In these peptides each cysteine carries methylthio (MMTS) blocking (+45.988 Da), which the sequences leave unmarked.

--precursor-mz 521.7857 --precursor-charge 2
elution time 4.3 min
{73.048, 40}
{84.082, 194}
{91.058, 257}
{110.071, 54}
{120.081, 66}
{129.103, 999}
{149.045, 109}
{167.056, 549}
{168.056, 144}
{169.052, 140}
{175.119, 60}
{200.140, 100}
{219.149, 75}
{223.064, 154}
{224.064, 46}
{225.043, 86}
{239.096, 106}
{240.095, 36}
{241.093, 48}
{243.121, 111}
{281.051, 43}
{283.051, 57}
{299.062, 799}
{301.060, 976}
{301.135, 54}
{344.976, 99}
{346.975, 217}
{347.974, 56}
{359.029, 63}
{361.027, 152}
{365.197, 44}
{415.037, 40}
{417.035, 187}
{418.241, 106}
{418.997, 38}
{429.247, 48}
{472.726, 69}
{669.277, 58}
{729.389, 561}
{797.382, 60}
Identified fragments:
84.082	imm(K-NH3)
175.119	y1
365.197	y7++
418.241	y4
429.247	y8++
729.389	y7
Sequence: GGAKPVDTAAR
Confidence: 80%

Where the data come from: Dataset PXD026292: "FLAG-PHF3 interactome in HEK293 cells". This one is from Homo sapiens. The study identifies PHF3 as a reader of the phosphorylated RNA polymerase II C-terminal domain and a regulator of transcription and mRNA stability. This dataset maps the PHF3 interactome: FLAG-tagged PHF3 was transiently expressed in HEK293T cells and immunoprecipitated with anti-FLAG beads, with empty-vector immunoprecipitations as controls, across several independent experiments. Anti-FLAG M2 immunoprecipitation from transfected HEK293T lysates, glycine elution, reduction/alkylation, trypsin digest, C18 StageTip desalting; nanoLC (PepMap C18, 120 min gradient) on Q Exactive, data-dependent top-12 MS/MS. Sample details: strain: HEK293T; material: cells (anti-FLAG immunoprecipitate); treatment: empty vector control; time: 48 h after transfection; extract: glycine eluate, trypsin digest. Proteolytic enzyme: trypsin. MS2 spectra: HCD, acquired on Q Exactive.